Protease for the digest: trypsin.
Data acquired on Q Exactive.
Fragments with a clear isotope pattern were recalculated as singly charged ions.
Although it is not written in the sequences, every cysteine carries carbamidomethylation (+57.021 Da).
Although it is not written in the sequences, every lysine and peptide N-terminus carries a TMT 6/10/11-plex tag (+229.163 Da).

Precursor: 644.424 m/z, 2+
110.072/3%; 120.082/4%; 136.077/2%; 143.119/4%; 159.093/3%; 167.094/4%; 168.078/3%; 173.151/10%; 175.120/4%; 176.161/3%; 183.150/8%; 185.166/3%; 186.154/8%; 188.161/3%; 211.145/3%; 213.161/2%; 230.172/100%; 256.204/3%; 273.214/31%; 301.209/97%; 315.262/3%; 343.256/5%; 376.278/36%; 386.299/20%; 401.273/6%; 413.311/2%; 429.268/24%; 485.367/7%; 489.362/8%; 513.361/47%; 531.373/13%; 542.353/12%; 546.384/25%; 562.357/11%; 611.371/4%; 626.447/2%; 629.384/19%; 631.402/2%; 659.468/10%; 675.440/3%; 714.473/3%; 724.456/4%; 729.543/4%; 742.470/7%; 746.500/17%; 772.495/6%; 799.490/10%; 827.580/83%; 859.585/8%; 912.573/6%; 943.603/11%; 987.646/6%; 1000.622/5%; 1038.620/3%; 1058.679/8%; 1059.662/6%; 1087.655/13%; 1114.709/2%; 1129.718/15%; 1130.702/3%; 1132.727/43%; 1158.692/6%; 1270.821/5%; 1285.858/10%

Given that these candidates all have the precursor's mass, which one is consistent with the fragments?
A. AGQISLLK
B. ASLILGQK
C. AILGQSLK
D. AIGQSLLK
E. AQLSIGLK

E, peptide AQLSIGLK. Matched b and y ions stand at 6 for A, 4 for B, 6 for C, 6 for D and 14 for E.

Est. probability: 99%
Ions assigned: 230.17 is intact tag; 301.21 is b1; 376.28 is y1; 273.21 is a1; 546.38 is y3; 429.27 is b2; 629.38 is b4; 746.50 is y5; 542.35 is b3; 799.49 is b6; 659.47 is y4; 859.59 is y6; 489.36 is y2; 742.47 is b5; 912.57 is b7; 987.65 is y7; 401.27 is a2; 611.37 is b4-H2O; 724.46 is b5-H2O; 714.47 is a5